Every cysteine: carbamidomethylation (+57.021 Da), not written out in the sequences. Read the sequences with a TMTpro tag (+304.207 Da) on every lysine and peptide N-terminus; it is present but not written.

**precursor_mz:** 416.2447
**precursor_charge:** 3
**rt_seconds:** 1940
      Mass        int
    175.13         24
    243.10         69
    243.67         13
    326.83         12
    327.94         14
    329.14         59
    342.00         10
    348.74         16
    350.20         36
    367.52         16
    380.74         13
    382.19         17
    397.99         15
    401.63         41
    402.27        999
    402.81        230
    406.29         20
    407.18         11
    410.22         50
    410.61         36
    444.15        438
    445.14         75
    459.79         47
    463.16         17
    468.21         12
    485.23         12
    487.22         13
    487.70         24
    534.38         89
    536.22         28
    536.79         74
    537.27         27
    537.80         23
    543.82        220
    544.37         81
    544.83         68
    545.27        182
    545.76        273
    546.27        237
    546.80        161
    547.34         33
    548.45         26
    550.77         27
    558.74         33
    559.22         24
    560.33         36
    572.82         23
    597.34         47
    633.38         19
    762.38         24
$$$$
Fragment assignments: y1 175.13; y3 329.14; y4^2 243.10; b3 534.38; b5 762.38; b6^2 459.79; b8^2 536.79
ID: ASAVERPGR, probability 0.90
Chemical formula: C46[13C]7H92N16[15N]2O16
Precursor mass error: +0.7 ppm
Intensity explained: 9%
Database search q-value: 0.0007
Protein match: Endonuclease/exonuclease/phosphatase domain-containing protein (KY5_0895, A0A291Q320)
Taxon: Streptomyces formicae
Observed mass: 1245.712 Da
Residues the ladder does not order: A1-A3, V4-E5, P7-G8

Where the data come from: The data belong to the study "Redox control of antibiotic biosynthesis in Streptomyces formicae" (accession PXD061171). This one is from Streptomyces formicae. Digestion: trypsin. Setup: Orbitrap Eclipse, CID. Expect fragment mass errors of up to 0.5 m/z.